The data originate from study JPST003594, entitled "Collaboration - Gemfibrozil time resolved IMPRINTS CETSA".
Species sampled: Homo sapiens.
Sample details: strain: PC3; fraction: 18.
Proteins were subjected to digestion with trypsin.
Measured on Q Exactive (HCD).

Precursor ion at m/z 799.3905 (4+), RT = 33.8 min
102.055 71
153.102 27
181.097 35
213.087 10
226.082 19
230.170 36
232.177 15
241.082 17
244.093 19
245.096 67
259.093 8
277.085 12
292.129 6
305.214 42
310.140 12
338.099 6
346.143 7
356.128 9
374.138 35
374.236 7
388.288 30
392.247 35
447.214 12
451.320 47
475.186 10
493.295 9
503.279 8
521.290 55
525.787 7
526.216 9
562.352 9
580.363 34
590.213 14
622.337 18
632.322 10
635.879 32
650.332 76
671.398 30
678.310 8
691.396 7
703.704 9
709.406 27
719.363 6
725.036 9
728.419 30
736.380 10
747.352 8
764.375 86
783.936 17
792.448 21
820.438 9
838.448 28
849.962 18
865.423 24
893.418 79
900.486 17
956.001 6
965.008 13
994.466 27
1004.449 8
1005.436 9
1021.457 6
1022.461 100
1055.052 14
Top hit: (+304.21)-SEENEEPM(+15.99)ETDQNAK(+304.21)EEEK(+304.21)
Estimated confidence: 99%
Calculated mass: 3193.5390 Da
Precursor error: -1.9 ppm
Intensity explained: 82%
Bond coverage: 17 of 18
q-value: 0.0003
Protein's organism: Homo sapiens
Measured neutral mass: 3193.533 Da
Assigned peaks:
| m/z | ion |
|---|---|
| 1022.461 | b6 |
| 764.375 | b4 |
| 893.418 | b5 |
| 650.332 | b3 |
| 102.055 | Imm-E |
| 245.096 | internal PM(+15.99) |
| 521.290 | b2 |
| 451.320 | y1 |
| 305.214 | cleaved tag |
| 374.138 | internal EPM(+15.99) |
| 392.247 | b1 |
| 580.363 | y2 |
| 635.879 | y5²⁺ |
| 671.398 | y6²⁺ |
| 728.419 | y7²⁺ |
| 838.448 | y4 |
| 709.406 | y3 |
| 994.466 | a6 |
| 865.423 | a5 |
| 792.448 | y8²⁺ |
| 244.093 | internal EN |
| 226.082 | internal EN-H2O |
| 849.962 | y9²⁺ |
| 622.337 | a3 |
| 241.082 | internal EE-H2O |
| 783.936 | y8-NH3²⁺ |
| 900.486 | y10²⁺ |
| 590.213 | internal PM(+15.99)ETD |
| 965.008 | y11²⁺ |
| 277.085 | internal M(+15.99)E |
| 736.380 | a4 |
| 475.186 | internal PM(+15.99)ET |
| 632.322 | b3-H2O |
| 493.295 | a2 |
| 562.352 | y2-H2O |
| 1005.436 | b6-NH3 |
| 356.128 | internal EPM(+15.99)-H2O |
| 820.438 | y4-H2O |
| 725.036 | y13³⁺ |
| 259.093 | internal EE |
| 503.279 | b2-H2O |
| 747.352 | b4-NH3 |
| 1004.449 | b6-H2O |
| 691.396 | y3-H2O |
| 956.001 | y11-H2O²⁺ |